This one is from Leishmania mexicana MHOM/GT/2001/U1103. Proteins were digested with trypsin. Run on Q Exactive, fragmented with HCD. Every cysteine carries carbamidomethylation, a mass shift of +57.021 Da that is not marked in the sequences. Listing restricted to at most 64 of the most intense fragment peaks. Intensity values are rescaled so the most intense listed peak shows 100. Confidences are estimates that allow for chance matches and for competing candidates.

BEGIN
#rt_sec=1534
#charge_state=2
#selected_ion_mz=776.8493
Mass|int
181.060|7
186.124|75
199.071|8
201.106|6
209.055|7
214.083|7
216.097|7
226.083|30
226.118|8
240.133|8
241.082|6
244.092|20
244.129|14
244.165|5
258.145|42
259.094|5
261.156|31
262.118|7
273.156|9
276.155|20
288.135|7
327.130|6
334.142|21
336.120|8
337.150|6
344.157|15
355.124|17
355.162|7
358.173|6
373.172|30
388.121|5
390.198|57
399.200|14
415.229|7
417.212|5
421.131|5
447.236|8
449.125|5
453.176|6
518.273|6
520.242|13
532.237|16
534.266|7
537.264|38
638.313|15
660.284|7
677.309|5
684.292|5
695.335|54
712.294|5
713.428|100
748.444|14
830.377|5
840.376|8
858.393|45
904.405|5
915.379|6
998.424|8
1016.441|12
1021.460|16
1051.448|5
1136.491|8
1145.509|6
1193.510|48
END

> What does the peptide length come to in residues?
Length: 14 residues.

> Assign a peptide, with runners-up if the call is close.
  SSGKGDYYGTFNEK	very high

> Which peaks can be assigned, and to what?
internal GK	186.12
b3-H2O	214.08
internal NE-CO	216.10
internal NE-H2O	226.08
internal NE	244.09
y2-H2O	258.15
internal FN	262.12
internal SGK	273.16
y2	276.16
internal GDY	336.12
internal GKGD	358.17
y3-NH3	373.17
y3	390.20
b5-H2O	399.20
b5	417.21
y4-NH3	520.24
b6	532.24
y4	537.26
y5	638.31
y6	695.34
y7-H2O	840.38
y7	858.39
b9	915.38
b10-H2O	998.42
b10	1016.44
y8	1021.46
y9	1136.49
y10	1193.51

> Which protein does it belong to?
Cilia-and flagella-associated protein 96 (LMXM_09_0210, E9AMM0), residues 96 to 109.

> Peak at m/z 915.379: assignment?
Peak at m/z 915.379, assigned b9: the first 9 residues (SSGKGDYYG), charge 1+.